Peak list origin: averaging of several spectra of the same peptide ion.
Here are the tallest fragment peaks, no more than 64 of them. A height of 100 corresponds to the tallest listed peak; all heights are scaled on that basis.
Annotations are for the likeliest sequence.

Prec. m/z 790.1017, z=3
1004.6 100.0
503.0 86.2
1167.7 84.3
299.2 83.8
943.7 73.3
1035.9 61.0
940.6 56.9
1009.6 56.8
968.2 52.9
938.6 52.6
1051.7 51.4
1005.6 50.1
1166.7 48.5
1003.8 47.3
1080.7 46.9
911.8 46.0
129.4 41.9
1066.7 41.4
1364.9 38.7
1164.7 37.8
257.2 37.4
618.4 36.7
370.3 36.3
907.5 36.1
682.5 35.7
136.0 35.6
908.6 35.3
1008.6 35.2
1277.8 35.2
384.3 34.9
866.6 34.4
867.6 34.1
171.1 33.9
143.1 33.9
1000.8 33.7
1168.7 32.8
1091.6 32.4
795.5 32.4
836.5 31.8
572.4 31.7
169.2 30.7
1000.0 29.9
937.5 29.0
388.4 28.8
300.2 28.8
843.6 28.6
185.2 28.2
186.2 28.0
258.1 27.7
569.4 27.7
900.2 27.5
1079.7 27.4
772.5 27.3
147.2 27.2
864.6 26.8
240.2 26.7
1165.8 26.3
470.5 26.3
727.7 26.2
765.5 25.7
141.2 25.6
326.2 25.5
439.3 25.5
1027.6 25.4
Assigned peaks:
- y9+, 1004.6
- y9++, 503.0
- b3+, 299.2
- y17++, 943.7
- y19++, 1035.9
- b10+, 1051.7
- y9+ iso1, 1005.6
- b13+, 1364.9
- b11+, 1164.7
- y2-H2O+, 257.2
- y5+, 618.4
- b4+, 370.3
- y8+, 907.5
- b12+, 1277.8
- b2+, 171.1
- a2+, 143.1
- y10+, 1091.6
- y7+, 836.5
- y18++, 1000.0
- y3+, 388.4
- y15++, 843.6
- y16++, 900.2
- y1+, 147.2
- b11+ iso1, 1165.8
- y6+ or y14++, 765.5
Ranking:
1) LGQALSIRPDILSPAAM(ox)TELQK (0.99)
Mods: oxidation on M17 | Chemical formula: C103H178N28O33S | Monoisotopic mass: 2367.2832 Da | Backbone bonds with an ion: 15 of 21 | Order not shown by the fragments: L1-G2, R8-D10, A16-M17, T18-E19, L20-Q21

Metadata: The sample derives from Zea mays. The method of fragmentation was HCD. Fragment masses are of low resolution, good to about 0.5 m/z.